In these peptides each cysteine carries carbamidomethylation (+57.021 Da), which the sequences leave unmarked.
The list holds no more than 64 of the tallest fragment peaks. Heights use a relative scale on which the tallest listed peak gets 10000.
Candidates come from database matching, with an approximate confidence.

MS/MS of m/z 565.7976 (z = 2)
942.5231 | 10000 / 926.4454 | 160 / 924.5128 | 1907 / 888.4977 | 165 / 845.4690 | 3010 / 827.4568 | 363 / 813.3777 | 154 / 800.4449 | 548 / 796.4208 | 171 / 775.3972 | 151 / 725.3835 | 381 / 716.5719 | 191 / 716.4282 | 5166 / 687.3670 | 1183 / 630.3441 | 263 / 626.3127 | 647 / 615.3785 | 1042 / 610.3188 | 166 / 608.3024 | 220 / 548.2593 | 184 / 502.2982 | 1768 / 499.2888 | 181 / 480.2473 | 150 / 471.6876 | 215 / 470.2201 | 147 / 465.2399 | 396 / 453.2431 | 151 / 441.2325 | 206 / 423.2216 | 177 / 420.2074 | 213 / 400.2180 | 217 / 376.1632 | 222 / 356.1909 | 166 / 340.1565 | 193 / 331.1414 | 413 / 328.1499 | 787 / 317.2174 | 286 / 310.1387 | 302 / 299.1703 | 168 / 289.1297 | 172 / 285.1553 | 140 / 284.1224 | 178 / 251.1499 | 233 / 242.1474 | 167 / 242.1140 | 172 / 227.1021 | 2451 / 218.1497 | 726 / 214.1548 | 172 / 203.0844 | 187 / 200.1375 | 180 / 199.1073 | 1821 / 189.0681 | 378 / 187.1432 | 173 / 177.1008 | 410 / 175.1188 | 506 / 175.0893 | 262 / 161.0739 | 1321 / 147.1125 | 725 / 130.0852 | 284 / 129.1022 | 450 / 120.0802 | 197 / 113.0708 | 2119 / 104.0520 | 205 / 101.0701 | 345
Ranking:
- GMPETLGQVAK (99%)
PTMs: none
Chemical formula: C48H83N13O16S
Precursor mass error: +0.4 ppm
Intensity explained: 76%
Bond coverage: 8 of 10
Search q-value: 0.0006
Precursor neutral mass: 1129.581 Da
Identified fragments: 147.1125 y1, 218.1497 y2, 317.2174 y3, 502.2982 y5, 615.3785 y6, 716.4282 y7, 845.4690 y8, 942.5231 y9, 189.0681 b2, 129.1022 y1-H2O, 130.0852 y1-NH3, 200.1375 y2-H2O, 827.4568 y8-H2O, 924.5128 y9-H2O, 161.0739 a2, 199.1073 int. PE-CO, 227.1021 int. PE, 285.1553 int. GQV, 299.1703 int. LGQ, 310.1387 int. PET-H2O, 328.1499 int. PET, 356.1909 int. GQVA, 400.2180 int. TLGQ, 441.2325 int. PETL, 626.3127 int. PETLGQ, 101.0701 immonium Q, 104.0520 immonium M

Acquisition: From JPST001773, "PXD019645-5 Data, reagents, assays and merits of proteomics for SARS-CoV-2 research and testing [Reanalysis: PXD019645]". The proteins were cleaved with trypsin. MS used: Orbitrap Fusion Lumos.